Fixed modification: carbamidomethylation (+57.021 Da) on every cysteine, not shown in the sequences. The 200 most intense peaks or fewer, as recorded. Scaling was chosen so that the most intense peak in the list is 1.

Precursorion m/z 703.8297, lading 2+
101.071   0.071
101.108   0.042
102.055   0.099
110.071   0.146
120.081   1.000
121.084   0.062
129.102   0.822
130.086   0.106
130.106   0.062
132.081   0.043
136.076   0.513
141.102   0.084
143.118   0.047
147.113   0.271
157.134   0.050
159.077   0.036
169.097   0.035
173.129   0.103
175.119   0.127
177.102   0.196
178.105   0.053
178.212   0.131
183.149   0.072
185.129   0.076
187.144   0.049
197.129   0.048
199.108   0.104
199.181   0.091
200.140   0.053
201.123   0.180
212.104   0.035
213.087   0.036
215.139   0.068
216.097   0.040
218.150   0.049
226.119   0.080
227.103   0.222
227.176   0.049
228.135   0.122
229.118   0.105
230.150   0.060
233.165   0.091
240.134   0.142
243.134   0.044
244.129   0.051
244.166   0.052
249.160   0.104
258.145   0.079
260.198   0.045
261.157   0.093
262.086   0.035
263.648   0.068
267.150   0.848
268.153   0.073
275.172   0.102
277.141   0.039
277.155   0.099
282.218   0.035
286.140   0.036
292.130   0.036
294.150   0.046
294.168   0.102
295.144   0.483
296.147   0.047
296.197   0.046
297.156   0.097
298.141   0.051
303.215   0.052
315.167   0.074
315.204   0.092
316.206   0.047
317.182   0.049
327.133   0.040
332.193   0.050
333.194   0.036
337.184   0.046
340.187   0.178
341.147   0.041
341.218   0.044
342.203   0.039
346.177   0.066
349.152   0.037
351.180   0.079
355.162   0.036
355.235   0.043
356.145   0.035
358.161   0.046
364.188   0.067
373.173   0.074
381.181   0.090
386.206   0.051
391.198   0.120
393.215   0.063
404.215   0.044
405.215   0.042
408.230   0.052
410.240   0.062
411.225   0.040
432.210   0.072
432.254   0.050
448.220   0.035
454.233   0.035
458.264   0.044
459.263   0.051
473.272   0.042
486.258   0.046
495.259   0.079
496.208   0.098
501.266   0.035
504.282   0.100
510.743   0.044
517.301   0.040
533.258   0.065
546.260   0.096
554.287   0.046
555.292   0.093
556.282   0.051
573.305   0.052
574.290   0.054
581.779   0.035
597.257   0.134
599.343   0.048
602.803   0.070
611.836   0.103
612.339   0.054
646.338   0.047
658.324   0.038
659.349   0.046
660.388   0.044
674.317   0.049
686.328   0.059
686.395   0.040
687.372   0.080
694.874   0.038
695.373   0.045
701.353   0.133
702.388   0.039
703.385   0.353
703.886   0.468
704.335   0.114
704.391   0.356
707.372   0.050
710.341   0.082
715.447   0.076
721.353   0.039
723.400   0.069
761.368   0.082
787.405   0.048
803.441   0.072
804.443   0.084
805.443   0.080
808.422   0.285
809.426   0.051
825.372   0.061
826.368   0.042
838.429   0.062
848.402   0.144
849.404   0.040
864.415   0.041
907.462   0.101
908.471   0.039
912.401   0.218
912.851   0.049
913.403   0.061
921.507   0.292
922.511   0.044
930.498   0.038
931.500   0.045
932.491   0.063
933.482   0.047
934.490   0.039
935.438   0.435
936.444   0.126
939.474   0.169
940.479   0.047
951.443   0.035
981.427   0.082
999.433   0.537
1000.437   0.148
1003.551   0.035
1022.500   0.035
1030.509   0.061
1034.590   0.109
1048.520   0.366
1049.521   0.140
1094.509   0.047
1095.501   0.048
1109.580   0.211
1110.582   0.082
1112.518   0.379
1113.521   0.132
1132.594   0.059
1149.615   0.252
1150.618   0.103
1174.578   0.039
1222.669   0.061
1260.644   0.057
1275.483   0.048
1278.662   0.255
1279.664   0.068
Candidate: FFLSSDLTDSM[Oxidation]K
Confidence: very strong, 99%
PTMs: oxidation on M11
Formula: C62H95N13O22S
Backbone bonds with an ion: 10 of 11
Interpreted peaks: 147.11 [y1], 294.15 [y2], 381.18 [y3], 496.21 [y4], 597.26 [y5], 710.34 [y6], 825.37 [y7], 912.40 [y8], 999.43 [y9], 1112.52 [y10], 295.14 [b2], 408.23 [b3], 495.26 [b4], 129.10 [y1-H2O], 130.09 [y1-NH3], 230.15 [y2-CH4SO], 317.18 [y3-CH4SO], 432.21 [y4-CH4SO], 533.26 [y5-CH4SO], 646.34 [y6-CH4SO], 761.37 [y7-CH4SO], 848.40 [y8-CH4SO], 935.44 [y9-CH4SO], 981.43 [y9-H2O], 1048.52 [y10-CH4SO], 1094.51 [y10-H2O], 1095.50 [b10-H2O], 267.15 [a2], 101.11 [immonium K], 120.08 [immonium F], 121.08 [immonium F 13C], 130.11 [y1-H2O 13C], 268.15 [a2 13C], 296.15 [b2 13C], 826.37 [y7 13C], 849.40 [y8-CH4SO 13C], 913.40 [y8 13C], 936.44 [y9-CH4SO 13C], 1000.44 [y9 13C], 1049.52 [y10-CH4SO 13C], 1113.52 [y10 13C]

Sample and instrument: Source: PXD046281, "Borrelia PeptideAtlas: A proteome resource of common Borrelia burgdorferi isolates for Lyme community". The sample under study is from Borreliella burgdorferi. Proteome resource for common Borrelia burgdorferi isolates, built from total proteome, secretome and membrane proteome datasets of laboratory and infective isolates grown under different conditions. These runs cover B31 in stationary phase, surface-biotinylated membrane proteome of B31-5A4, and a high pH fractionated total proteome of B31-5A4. Recorded for this sample: run type: fraction series; strain: B31-5A4; extract: total proteome, high pH reversed-phase fractionation; fraction: fraction 4.